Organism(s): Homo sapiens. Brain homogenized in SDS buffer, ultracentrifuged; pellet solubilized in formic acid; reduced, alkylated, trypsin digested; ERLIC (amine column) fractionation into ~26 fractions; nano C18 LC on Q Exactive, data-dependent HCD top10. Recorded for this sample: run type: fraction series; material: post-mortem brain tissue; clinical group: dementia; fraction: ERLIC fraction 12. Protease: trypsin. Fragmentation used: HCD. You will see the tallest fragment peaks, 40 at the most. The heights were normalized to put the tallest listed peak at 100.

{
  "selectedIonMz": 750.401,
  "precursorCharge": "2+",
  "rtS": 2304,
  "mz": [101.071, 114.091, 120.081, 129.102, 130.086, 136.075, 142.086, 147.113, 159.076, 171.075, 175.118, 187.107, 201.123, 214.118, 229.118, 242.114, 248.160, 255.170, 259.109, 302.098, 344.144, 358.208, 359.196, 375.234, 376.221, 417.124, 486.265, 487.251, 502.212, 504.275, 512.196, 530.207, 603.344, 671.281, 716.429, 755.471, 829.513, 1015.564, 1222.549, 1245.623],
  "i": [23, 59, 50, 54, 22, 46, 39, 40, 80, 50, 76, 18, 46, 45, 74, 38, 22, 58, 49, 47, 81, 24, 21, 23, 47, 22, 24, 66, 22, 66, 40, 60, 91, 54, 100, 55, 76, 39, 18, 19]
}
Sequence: (+42.01)-VLDDGELLVQQTK
Estimated probability: 99%
Formula: C65H110N16O24; Bonds covered: 10 of 12; Protein match: Vesicle-fusing ATPase (NSF, P46459)
Ion assignments:
101.07 → immonium Q
114.09 → a1+
129.10 → y1-H2O+
130.09 → y1-NH3+
142.09 → b1+
147.11 → y1+
201.12 → LD-CO internal
229.12 → LD internal
248.16 → y2+
255.17 → b2+
302.10 → DGE internal
344.14 → LDD internal
358.21 → y3-H2O+
359.20 → y3-NH3+
376.22 → y3+
417.12 → DDGE internal
486.27 → y4-H2O+
487.25 → y4-NH3+
504.28 → y4+
603.34 → y5+
671.28 → b6+
716.43 → y6+
829.51 → y7+
1015.56 → y9+
1245.62 → y11+